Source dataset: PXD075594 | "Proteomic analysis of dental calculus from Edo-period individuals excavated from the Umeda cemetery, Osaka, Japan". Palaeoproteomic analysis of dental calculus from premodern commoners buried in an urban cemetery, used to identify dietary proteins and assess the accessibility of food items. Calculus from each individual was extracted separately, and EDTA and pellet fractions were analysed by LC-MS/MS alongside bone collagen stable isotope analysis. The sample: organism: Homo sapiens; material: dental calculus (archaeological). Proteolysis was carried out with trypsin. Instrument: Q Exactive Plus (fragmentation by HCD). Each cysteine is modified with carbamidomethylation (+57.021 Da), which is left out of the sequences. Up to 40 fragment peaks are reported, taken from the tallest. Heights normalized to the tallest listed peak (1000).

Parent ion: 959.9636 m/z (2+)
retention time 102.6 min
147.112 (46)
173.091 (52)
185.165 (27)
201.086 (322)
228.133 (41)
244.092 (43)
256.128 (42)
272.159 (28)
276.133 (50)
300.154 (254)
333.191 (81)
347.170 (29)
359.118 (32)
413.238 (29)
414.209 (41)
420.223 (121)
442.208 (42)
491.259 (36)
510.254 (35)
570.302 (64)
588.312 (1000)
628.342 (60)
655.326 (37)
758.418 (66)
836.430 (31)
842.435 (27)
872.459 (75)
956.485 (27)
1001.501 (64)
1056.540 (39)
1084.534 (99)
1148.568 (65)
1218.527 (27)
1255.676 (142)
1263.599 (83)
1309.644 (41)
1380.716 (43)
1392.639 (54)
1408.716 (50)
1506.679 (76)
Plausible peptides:
- AEVLNEDFENGIPASWK, 99%
Mods: none; Elemental formula: C86H127N21O29; Monoisotopic mass: 1917.9109 Da; Precursor error: +0.9 ppm; Intensity explained: 79%; Bonds covered: 15 of 16; Observed mass: 1917.913 Da; Order not fixed by the main ion series: A1-E2
Fragment matches:
147.112 (46) [y1]
173.091 (52) [a2]
185.165 (27) [n/a]
201.086 (322) [b2]
228.133 (41) [int. LN]
244.092 (43) [int. NE]
256.128 (42) [int. PAS]
272.159 (28) [a3]
276.133 (50) [n/a]
300.154 (254) [b3]
333.191 (81) [y2]
347.170 (29) [n/a]
359.118 (32) [int. NED]
413.238 (29) [b4]
414.209 (41) [n/a]
420.223 (121) [y3]
442.208 (42) [int. PASW]
491.259 (36) [y4]
510.254 (35) [b5-NH3]
570.302 (64) [y5-H2O]
588.312 (1000) [y5]
628.342 (60) [n/a]
655.326 (37) [n/a]
758.418 (66) [y7]
836.430 (31) [n/a]
842.435 (27) [n/a]
872.459 (75) [y8]
956.485 (27) [n/a]
1001.501 (64) [y9]
1056.540 (39) [n/a]
1084.534 (99) [n/a]
1148.568 (65) [y10]
1218.527 (27) [b11]
1255.676 (142) [n/a]
1263.599 (83) [y11]
1309.644 (41) [n/a]
1380.716 (43) [n/a]
1392.639 (54) [y12]
1408.716 (50) [n/a]
1506.679 (76) [y13]